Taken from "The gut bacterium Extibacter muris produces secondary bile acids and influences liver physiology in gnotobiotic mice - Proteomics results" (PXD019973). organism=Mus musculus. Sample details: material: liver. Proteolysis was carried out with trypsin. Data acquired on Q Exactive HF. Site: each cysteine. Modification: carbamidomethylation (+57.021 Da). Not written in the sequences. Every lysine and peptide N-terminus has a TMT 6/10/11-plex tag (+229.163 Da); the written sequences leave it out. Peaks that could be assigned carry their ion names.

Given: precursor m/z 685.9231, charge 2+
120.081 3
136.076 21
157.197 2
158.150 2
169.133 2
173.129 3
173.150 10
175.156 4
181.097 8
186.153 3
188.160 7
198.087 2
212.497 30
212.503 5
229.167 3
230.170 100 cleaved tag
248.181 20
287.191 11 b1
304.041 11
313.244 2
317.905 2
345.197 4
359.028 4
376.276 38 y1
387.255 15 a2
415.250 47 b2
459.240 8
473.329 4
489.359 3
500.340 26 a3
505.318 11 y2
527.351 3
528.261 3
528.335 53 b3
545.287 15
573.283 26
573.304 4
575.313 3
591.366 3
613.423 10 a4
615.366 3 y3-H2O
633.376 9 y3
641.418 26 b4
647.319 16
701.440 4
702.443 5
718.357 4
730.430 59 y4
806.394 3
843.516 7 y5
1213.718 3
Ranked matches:
1. GQLLPQEK - 0.99
Modified residues: only the fixed ones; Molecular formula: C56[13C]8H109N13[15N]2O17; Share of listed intensity explained: 62%; Cleavages seen: 7 of 7